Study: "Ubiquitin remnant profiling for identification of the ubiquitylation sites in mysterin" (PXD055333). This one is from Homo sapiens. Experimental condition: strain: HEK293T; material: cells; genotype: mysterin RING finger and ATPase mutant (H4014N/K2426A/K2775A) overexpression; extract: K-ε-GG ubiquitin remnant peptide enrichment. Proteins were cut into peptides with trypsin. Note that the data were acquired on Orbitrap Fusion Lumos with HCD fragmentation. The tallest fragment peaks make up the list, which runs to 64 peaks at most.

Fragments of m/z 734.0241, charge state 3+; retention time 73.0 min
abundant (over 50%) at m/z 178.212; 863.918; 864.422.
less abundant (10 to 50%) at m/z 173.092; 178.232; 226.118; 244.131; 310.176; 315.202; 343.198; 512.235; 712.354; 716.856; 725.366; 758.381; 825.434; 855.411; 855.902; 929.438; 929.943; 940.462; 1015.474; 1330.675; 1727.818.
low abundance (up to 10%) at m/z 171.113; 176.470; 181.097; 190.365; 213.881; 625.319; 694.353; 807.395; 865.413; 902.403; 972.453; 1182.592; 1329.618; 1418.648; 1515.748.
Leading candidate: ATAVMPDGQFK[+114.0429]DISLSDYK [0.99]
Molecular formula: C96H150N24O33S
Monoisotopic mass: 2199.0518 Da
Intensity explained: 58%
Backbone bonds with an ion: 11 of 18
Taxon: Homo sapiens
Identified fragments: 310.18 = y2, 512.24 = y4, 625.32 = y5, 712.35 = y6, 825.43 = y7, 940.46 = y8, 1182.59 = y9, 863.92 = y14++, 929.44 = y15++, 173.09 = b2, 244.13 = b3, 343.20 = b4, 855.41 = y14-NH3++, 226.12 = b3-H2O, 315.20 = a4, 864.42 = y14++ iso1, 929.94 = y15++ iso1